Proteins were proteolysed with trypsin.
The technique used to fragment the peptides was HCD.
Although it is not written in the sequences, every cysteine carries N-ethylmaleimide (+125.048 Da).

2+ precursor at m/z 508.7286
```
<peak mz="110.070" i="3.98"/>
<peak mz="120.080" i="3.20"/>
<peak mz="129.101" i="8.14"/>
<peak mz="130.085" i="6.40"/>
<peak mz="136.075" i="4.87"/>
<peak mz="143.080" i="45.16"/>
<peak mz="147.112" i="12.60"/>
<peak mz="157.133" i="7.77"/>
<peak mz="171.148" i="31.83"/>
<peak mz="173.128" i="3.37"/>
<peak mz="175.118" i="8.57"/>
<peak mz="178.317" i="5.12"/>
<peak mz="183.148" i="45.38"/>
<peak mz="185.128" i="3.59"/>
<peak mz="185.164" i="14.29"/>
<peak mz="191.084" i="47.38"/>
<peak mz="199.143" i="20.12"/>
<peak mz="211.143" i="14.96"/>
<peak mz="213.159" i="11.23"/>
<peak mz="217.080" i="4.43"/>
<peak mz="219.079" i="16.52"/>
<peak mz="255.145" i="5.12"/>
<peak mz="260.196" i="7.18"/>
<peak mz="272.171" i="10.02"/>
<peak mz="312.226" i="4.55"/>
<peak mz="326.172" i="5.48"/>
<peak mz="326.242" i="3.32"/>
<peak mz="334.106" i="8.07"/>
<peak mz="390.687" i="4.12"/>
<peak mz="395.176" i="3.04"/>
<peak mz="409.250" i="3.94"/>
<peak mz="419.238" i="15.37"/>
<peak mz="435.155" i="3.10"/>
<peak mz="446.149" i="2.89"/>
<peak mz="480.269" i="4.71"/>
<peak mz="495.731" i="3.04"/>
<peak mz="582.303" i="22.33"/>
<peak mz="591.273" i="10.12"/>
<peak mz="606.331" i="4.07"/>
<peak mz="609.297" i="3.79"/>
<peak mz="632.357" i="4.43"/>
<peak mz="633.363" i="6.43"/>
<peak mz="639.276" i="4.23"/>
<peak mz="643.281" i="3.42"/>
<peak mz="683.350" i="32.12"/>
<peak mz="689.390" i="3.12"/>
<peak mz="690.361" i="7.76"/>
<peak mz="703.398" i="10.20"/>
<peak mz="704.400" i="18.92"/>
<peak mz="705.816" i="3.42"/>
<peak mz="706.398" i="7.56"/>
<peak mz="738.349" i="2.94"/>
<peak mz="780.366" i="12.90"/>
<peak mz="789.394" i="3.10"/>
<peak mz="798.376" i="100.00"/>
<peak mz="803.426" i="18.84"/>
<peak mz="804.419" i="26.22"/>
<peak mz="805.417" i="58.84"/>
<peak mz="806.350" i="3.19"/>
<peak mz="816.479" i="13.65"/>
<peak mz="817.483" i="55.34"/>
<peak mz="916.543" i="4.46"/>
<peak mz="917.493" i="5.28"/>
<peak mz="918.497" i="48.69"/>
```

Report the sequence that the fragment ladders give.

The neutral mass calculated from the precursor m/z 508.7286 and charge 2+ is 1015.443 Da.

y fragments, read from the C-terminus, starting with one water and one proton (19.018):
y1 175.118: +156.100 = R
y2 272.171: +97.053 = P
y3 419.238: +147.067 = F
y4 582.303: +163.065 = Y
y5 683.350: +101.047 = T
y6 798.376: +115.026 = D
Gap from the last y ion to MH+: 218.07 = a gap consistent with A + M(+15.99), or M + S

Here is the b series, read from the N-terminus and starting from a proton (1.007):
b2 219.079: +218.072 = a gap consistent with A + M(+15.99), or M + S
b3 334.106: +115.027 = D
b4 435.155: +101.049 = T

Result: [218.072 Da]DTYFPR, incomplete where a mass is shown.

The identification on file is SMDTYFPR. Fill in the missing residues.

The gap of 218.072 is SM, calculated 218.073.
The peptide's calculated mass is 1015.443 Da.

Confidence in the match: very high
Fragment matches:
120.08	F immonium
136.08	Y immonium
175.12	y1
191.08	a2
219.08	b2
255.15	y2-NH3
272.17	y2
334.11	b3
390.69	y6-H2O^2
419.24	y3
435.16	b4
582.30	y4
683.35	y5
780.37	y6-H2O
798.38	y6
Looks chimeric with: VVLAETALAK [z=2] - y1 147.11, b2 199.14, b3 312.23, y6 632.36, y7 703.40, y8 816.48